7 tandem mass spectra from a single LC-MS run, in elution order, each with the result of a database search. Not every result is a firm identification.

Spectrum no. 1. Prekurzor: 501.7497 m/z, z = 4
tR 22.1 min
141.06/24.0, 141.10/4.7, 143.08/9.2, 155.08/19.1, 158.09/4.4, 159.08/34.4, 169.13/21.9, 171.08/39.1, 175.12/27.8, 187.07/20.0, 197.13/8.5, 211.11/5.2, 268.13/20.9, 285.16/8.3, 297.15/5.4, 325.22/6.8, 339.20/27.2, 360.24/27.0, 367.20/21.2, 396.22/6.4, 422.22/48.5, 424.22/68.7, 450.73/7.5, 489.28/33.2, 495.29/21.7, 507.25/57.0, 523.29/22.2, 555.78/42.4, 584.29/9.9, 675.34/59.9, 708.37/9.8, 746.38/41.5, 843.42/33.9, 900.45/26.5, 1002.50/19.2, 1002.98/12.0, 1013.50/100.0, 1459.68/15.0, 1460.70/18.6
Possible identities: {"GEP[Oxidation]GPVGVQGPP[Oxidation]GPAGEEGKR": "70%", "GEPGP[Oxidation]VGVQGPP[Oxidation]GPAGEEGKR": "5%"}
Precursor neutral mass: 2002.970 Da
Peak assignments for the leading candidate: {"1013.50": "y10", "424.22": "internal P[Oxidation]GPVG", "675.34": "y6", "507.25": "y10²⁺", "422.22": "y8²⁺", "555.78": "y11²⁺", "746.38": "y7", "171.08": "internal P[Oxidation]G", "159.08": "a2", "843.42": "y8", "489.28": "y4", "175.12": "y1", "360.24": "y3", "900.45": "y9", "523.29": "internal P[Oxidation]GPVGV", "169.13": "internal PV-CO", "367.20": "internal P[Oxidation]GPV", "268.13": "internal P[Oxidation]GP", "187.07": "b2", "1002.50": "p²⁺", "155.08": "internal GP", "584.29": "y12²⁺", "143.08": "internal P[Oxidation]G-CO", "197.13": "internal PV", "285.16": "internal GVQ", "450.73": "y9²⁺", "211.11": "internal PP[Oxidation]", "158.09": "y1-NH3"}

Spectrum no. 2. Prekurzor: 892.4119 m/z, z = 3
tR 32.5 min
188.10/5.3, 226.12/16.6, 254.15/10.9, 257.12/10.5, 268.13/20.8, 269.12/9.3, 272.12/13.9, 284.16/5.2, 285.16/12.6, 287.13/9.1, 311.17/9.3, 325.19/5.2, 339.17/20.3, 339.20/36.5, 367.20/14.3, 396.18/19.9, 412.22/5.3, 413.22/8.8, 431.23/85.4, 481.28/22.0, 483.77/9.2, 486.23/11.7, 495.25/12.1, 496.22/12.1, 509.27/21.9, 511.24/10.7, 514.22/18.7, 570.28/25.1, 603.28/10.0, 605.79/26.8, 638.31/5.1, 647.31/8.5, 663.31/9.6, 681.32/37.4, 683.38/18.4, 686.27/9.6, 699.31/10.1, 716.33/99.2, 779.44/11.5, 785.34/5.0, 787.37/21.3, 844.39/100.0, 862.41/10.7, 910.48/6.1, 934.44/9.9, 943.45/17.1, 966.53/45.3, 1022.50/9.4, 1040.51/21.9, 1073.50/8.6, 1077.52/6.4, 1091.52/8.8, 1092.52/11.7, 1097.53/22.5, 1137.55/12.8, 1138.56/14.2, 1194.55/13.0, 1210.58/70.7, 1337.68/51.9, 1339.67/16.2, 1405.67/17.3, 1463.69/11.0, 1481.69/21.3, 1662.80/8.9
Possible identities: {"GDP[Oxidation]GPAGLP[Oxidation]GSQGAP[Oxidation]GTP[Oxidation]GPVGAP[Oxidation]GDAGQR": "35%"}
Precursor neutral mass: 2674.214 Da
Peak assignments: {"844.39": "y9", "716.33": "y7", "431.23": "y4", "1210.58": "y13", "681.32": "b8", "339.20": "internal PAGL", "605.79": "y13²⁺", "1097.53": "y12", "509.27": "internal P[Oxidation]GPAGL", "1040.51": "y11", "1481.69": "y16", "787.37": "y8", "268.13": "internal P[Oxidation]GP", "339.17": "internal P[Oxidation]GPA", "514.22": "internal P[Oxidation]GSQGA", "943.45": "y10", "226.12": "internal GPA", "367.20": "internal P[Oxidation]GPV", "272.12": "internal P[Oxidation]GT", "495.25": "internal P[Oxidation]GPVGA", "1463.69": "y16-H2O", "254.15": "internal GPV", "257.12": "internal QGA", "699.31": "y7-NH3", "603.28": "y6", "663.31": "b8-H2O", "1022.50": "y11-H2O", "311.17": "internal GPVG", "647.31": "y14-H2O²⁺", "284.16": "internal GLP[Oxidation]", "325.19": "internal PVGA"}

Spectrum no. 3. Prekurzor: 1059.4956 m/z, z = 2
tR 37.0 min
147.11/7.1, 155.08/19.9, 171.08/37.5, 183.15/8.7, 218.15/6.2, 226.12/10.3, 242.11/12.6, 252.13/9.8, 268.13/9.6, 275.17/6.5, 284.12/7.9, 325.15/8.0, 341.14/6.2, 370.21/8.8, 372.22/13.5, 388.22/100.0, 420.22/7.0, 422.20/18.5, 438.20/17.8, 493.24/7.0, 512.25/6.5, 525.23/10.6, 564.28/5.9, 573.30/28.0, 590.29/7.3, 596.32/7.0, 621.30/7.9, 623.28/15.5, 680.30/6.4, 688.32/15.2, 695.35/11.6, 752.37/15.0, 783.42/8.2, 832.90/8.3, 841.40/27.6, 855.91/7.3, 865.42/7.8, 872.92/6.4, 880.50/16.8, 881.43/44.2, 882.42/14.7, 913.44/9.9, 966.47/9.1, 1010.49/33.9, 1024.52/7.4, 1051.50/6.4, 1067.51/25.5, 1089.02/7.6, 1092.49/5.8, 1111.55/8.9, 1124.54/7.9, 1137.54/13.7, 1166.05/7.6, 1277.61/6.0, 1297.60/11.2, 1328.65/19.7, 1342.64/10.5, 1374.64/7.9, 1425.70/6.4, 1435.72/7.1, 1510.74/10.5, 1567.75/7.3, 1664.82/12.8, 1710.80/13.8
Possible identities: {"GEP[Oxidation]GPPGPAGFAGPPGADGQP[Oxidation]GAK": "40%", "GEPGPP[Oxidation]GPAGFAGPPGADGQP[Oxidation]GAK": "20%", "GEPGP[Oxidation]PGPAGFAGPPGADGQP[Oxidation]GAK": "15%"}
Precursor neutral mass: 2116.977 Da
Peak assignments for the leading candidate: {"388.22": "y4", "881.43": "y20²⁺", "171.08": "internal P[Oxidation]G", "1010.49": "y11", "573.30": "y6", "1067.51": "y12", "155.08": "internal GP", "422.20": "internal P[Oxidation]GPPG", "438.20": "internal PPGAD", "688.32": "y7", "1664.82": "y19", "242.11": "internal QP[Oxidation]", "1510.74": "y17", "1342.64": "y15", "226.12": "internal GPA", "913.44": "y10", "252.13": "internal GPP", "268.13": "internal P[Oxidation]GP", "966.47": "y22²⁺", "370.21": "y4-H2O", "832.90": "y19²⁺", "1567.75": "y18", "147.11": "y1", "420.22": "internal PPGPA", "275.17": "y3", "1051.50": "b12", "872.92": "y20-NH3²⁺", "341.14": "internal PGAD", "218.15": "y2"}

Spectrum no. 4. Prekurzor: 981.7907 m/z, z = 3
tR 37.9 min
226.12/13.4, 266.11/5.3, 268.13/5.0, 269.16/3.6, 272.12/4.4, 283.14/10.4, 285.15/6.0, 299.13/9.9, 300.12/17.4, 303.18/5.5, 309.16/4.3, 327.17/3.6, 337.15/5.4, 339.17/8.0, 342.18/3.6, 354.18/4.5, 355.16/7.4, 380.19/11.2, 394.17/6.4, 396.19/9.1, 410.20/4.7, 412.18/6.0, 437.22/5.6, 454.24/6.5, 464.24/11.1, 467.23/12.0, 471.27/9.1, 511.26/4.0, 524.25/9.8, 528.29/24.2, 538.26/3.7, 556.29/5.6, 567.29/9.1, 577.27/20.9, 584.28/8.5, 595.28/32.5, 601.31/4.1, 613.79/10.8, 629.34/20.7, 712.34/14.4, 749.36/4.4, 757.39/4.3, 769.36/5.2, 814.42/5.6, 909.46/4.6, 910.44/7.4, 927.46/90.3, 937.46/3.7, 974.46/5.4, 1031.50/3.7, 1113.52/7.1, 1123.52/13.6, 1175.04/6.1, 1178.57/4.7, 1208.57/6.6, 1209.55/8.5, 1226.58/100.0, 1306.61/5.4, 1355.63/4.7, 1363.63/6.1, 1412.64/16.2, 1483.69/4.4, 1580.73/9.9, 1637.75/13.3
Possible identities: {"GPP[Oxidation]GAAGAPGPQGFQGPAGEP[Oxidation]GEP[Oxidation]GQTGPAGAR": "70%"}
Precursor neutral mass: 2942.350 Da
Peak assignments: {"1226.58": "y13", "927.46": "y10", "595.28": "b8", "528.29": "y6", "577.27": "b8-H2O", "629.34": "y7", "300.12": "internal GEP[Oxidation]", "1412.64": "y15", "226.12": "internal PQ", "1637.75": "y18", "467.23": "b6", "380.19": "internal PGPQ", "464.24": "y10²⁺", "613.79": "y13²⁺", "283.14": "internal GPQ", "299.13": "internal P[Oxidation]GQ", "1580.73": "y17", "524.25": "b7", "471.27": "y5", "396.19": "b5", "567.29": "a8", "1209.55": "y13-NH3", "584.28": "internal PGPQGF", "339.17": "internal PP[Oxidation]GA", "355.16": "internal PAGE", "910.44": "y10-NH3", "1113.52": "y12", "1208.57": "y13-H2O", "454.24": "y5-NH3", "1175.04": "y25²⁺", "1363.63": "b16", "814.42": "y9", "437.22": "internal PGPQG", "303.18": "y3", "1306.61": "b15", "974.46": "b12", "268.13": "b3", "410.20": "internal PP[Oxidation]GAA", "1178.57": "b14", "1355.63": "y14", "909.46": "y10-H2O", "354.18": "internal QGPA", "749.36": "b10", "1483.69": "y16", "757.39": "y8", "511.26": "y6-NH3", "1031.50": "b13", "327.17": "internal TGPA"}

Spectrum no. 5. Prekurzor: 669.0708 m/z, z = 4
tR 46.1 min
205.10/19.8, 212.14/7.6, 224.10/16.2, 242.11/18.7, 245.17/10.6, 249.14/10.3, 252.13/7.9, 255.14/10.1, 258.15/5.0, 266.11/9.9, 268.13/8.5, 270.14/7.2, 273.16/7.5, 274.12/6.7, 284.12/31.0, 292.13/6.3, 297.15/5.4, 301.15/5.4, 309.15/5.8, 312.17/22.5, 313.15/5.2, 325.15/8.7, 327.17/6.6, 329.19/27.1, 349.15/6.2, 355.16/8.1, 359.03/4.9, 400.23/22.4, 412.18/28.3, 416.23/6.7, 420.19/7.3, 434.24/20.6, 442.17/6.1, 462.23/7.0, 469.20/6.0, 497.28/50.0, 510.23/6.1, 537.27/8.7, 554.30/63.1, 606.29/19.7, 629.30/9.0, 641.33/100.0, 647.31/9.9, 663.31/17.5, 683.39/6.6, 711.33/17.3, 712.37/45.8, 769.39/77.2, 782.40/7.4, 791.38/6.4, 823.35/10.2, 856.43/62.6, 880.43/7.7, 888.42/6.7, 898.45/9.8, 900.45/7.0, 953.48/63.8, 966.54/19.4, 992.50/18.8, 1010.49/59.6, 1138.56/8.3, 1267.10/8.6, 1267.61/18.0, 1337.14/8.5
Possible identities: {"GFSGLQGPPGPP[Oxidation]GSPGEQGPSGASGPAGPR": "55%", "GFSGLQGPPGPPGSP[Oxidation]GEQGPSGASGPAGPR": "10%"}
Precursor neutral mass: 2672.254 Da
Peak assignments for the leading candidate: {"641.33": "y7", "769.39": "y9", "953.48": "y11", "554.30": "y6", "856.43": "y10", "1010.49": "y12", "497.28": "y5", "712.37": "y8", "284.12": "internal PGE", "412.18": "internal PGEQ", "329.19": "y3", "312.17": "y3-NH3", "400.23": "y4", "434.24": "a5", "205.10": "b2", "992.50": "y12-H2O", "242.11": "internal GSP", "1267.61": "y14", "711.33": "y16²⁺", "224.10": "internal GSP-H2O", "249.14": "y5²⁺", "255.14": "y2-NH3", "647.31": "b7", "266.11": "internal PGE-H2O", "898.45": "b10", "629.30": "b7-H2O", "325.15": "internal GPP[Oxidation]G", "537.27": "y6-NH3", "1337.14": "p²⁺", "268.13": "internal GPP[Oxidation]", "1138.56": "y13", "355.16": "internal PP[Oxidation]GS", "252.13": "internal GPP", "880.43": "b10-H2O", "462.23": "b5", "274.12": "b3-H2O", "888.42": "y20²⁺", "292.13": "b3", "349.15": "b4", "469.20": "internal PGEQG", "309.15": "internal GPPG", "313.15": "internal PSGA", "258.15": "internal SGL"}

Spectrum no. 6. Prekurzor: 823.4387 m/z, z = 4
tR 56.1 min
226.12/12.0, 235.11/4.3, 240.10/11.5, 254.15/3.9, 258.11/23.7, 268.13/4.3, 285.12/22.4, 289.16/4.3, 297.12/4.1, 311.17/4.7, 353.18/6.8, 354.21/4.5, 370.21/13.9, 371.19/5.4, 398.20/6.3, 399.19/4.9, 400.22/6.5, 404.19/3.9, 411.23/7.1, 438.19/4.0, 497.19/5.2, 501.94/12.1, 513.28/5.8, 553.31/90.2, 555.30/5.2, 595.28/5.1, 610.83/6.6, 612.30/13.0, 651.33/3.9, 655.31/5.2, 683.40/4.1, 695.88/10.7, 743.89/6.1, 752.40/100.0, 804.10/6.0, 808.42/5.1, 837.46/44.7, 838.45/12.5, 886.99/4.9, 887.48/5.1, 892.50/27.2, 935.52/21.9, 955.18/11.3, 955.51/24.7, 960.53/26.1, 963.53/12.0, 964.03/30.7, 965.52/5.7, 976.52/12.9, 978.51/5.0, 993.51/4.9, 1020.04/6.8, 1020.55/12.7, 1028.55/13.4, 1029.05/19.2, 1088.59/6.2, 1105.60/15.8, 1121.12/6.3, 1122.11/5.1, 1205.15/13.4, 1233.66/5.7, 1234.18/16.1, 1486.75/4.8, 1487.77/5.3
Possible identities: {"GLP[Oxidation]GSP[Oxidation]GNIGPAGKEGPVGLP[Oxidation]GIDGRPGPIGPAGAR": "35%"}
Precursor neutral mass: 3289.726 Da
Peak assignments: {"752.40": "y16²⁺", "553.31": "y12²⁺", "837.46": "y18²⁺", "964.03": "y21²⁺", "892.50": "y10", "955.51": "y21-NH3²⁺", "258.11": "internal P[Oxidation]GS", "285.12": "internal P[Oxidation]GN", "935.52": "y20²⁺", "1029.05": "y22²⁺ isotope", "1105.60": "y12", "1205.15": "y26²⁺", "1028.55": "y22²⁺", "1020.55": "y22-NH3²⁺ isotope", "501.94": "y16³⁺", "226.12": "internal GPA", "240.10": "internal P[Oxidation]GS-H2O", "955.18": "y31³⁺", "695.88": "y15²⁺", "1020.04": "y22-NH3²⁺", "610.83": "y13²⁺", "1121.12": "y24²⁺", "398.20": "internal P[Oxidation]GNI", "1088.59": "y12-NH3", "743.89": "y16-NH3²⁺", "1233.66": "y27²⁺", "371.19": "internal LP[Oxidation]GS", "886.99": "y19²⁺", "399.19": "internal P[Oxidation]GID", "1486.75": "y16-NH3", "311.17": "internal GPVG", "354.21": "internal PAGK", "254.15": "internal GPV"}

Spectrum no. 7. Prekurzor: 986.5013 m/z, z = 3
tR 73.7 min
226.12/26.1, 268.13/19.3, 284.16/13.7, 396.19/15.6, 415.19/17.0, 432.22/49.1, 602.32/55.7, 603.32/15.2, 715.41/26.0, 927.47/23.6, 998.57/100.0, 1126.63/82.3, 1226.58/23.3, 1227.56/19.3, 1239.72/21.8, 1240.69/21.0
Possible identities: {"GPSGEAGTAGPP[Oxidation]GTP[Oxidation]GPQGLLGAP[Oxidation]GILGLP[Oxidation]GSR": "30%"}
Precursor neutral mass: 2956.482 Da
Peak assignments: {"998.57": "y10", "1126.63": "y12", "602.32": "y6", "432.22": "y4", "226.12": "internal PQ", "715.41": "y7", "1239.72": "y13", "268.13": "internal GPP[Oxidation]", "415.19": "y4-NH3", "396.19": "internal P[Oxidation]GPQ", "284.16": "internal P[Oxidation]GI"}

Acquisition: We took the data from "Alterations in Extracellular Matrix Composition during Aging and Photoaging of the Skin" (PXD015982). Source species: Homo sapiens. Recorded for this sample: material: skin, inner arm (sun-protected); extract: insoluble ECM fraction (CNBr digest). The peptides result from digestion with trypsin. Data were collected on LTQ Orbitrap Velos.